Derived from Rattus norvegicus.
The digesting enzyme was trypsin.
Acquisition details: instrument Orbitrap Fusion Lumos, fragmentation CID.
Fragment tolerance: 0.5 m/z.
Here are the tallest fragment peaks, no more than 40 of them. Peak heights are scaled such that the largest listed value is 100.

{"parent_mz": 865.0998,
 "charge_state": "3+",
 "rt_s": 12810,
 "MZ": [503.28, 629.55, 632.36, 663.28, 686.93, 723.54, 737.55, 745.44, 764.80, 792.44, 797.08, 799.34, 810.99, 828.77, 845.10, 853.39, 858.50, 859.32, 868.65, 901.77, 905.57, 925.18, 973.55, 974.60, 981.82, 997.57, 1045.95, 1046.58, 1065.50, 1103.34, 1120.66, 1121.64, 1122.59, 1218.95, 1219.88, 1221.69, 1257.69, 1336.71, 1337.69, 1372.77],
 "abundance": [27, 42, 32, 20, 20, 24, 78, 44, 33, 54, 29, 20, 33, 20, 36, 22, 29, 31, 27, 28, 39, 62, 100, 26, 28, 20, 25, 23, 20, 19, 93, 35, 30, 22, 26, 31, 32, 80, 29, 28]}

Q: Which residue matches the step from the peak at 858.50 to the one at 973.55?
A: A gap of 115.05 fits aspartate (D), residue mass 115.03.

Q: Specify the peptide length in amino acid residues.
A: Residues: 20.

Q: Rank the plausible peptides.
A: {"[+229.1629]-ASFQELC[+57.0215]GVDHFDIIENLTR": "very strong, 99%"}

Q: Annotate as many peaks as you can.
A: 973.55 -> y(8)+; 1120.66 -> y(9)+; 1336.71 -> b(10)+; 737.55 -> b(11)++; 925.18 -> b(14)++; 792.44 -> b(5)+; 745.44 -> y(6)+; 629.55 -> y(10)++; 905.57 -> b(6)+; 845.10 -> y(14)++; 1121.64 -> y(9)+ M+1; 764.80 -> y(13)++; 810.99 -> b(12)++; 1257.69 -> y(10)+; 632.36 -> y(5)+; 1221.69 -> b(9)+; 859.32 -> precursor-H2O+++; 1337.69 -> b(10)+ M+1; 858.50 -> y(7)+; 981.82 -> b(15)++; 1372.77 -> y(11)+; 901.77 -> y(15)++; 503.28 -> y(4)+; 868.65 -> b(13)++; 974.60 -> y(8)+ M+1; 1045.95 -> b(16)++; 663.28 -> b(4)+; 686.93 -> y(11)++; 1065.50 -> b(7)+; 1103.34 -> b(17)++ or y(18)++

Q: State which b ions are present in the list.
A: b4, b5, b6, b7, b9, b10, b11, b12, b13, b14, b15 and b16.